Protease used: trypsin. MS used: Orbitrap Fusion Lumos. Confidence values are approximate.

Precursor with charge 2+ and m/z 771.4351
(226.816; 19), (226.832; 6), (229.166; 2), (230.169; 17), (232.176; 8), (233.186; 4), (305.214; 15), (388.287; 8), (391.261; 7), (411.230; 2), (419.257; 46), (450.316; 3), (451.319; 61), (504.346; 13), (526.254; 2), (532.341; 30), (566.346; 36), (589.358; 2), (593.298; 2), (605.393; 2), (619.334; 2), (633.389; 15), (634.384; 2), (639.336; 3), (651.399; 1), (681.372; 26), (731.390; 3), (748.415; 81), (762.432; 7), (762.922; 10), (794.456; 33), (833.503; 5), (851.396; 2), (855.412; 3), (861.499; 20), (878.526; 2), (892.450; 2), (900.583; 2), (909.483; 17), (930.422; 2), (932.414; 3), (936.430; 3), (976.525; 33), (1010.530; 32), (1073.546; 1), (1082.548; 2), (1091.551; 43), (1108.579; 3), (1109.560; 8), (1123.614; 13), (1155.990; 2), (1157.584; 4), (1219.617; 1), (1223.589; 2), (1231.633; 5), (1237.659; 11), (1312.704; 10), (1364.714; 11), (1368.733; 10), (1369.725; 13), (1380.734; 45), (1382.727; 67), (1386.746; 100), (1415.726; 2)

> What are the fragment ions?
y1 +K[TMTpro] 451.319
y2 +D 566.346
y3 +D 681.372
y4 +I 794.456
y5 +D 909.483
y6 +T 1010.530
y7 +I 1123.614
b1 +[TMTpro]-N 419.257
b2 +I 532.341
b3 +T 633.389
b4 +D 748.415
b5 +I 861.499
b6 +D 976.525
b7 +D 1091.551
y5-NH3 892.450
b4-NH3 731.390
b7-H2O 1073.546
a1 391.261
a2 504.346
a3 605.393
a5 833.503
precursor-H2O++ 762.432
precursor-NH3++ 762.922
whole tag 305.214

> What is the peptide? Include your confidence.
[TMTpro]-NITDIDDK[TMTpro], high, 99%

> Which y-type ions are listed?
y1, y2, y3, y4, y5, y6 and y7.

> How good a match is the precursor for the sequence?
By calculation the m/z is 771.4370, which means an error of -2.4 ppm.

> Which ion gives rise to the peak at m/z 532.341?
The peak at m/z 532.341 is assigned to b2, which represents the first 2 residues (NI), charge 1+.

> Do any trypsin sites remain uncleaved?
None.